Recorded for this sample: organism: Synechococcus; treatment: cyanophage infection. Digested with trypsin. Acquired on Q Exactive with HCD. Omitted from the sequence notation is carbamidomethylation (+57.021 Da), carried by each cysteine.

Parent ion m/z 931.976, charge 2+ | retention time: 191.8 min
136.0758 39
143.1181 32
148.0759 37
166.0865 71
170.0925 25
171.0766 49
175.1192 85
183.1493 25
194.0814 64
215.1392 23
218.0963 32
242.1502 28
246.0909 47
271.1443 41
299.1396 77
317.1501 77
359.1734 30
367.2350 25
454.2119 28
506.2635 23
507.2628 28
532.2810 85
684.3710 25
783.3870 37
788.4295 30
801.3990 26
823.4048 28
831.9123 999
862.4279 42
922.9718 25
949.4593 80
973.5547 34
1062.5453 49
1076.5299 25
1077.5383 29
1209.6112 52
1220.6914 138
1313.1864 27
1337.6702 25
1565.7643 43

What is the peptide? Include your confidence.
LSPPMQFLSGSVEESVR
Est. probability: 99%
Lower-ranked matches: none close

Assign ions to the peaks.
175.1192 [y1], 862.4279 [y8], 949.4593 [y9], 1062.5453 [y10], 1209.6112 [y11], 1337.6702 [y12], 1565.7643 [y14], 783.3870 [y14²⁺], 831.9123 [y15²⁺], 801.3990 [b7], 823.4048 [y15-NH3²⁺], 922.9718 [p-H2O²⁺], 454.2119 [internal PPMQ]

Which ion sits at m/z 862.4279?
The peak at m/z 862.4279 comes from y8, that is, the last 8 residues (GSVEESVR), charge 1+.

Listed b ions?
b7.

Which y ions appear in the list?
y1, y8, y9, y10, y11, y12, y14 and y15.

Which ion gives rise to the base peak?
m/z 831.9123 represents y15²⁺, namely the last 15 residues (PPMQFLSGSVEESVR), charge 2+.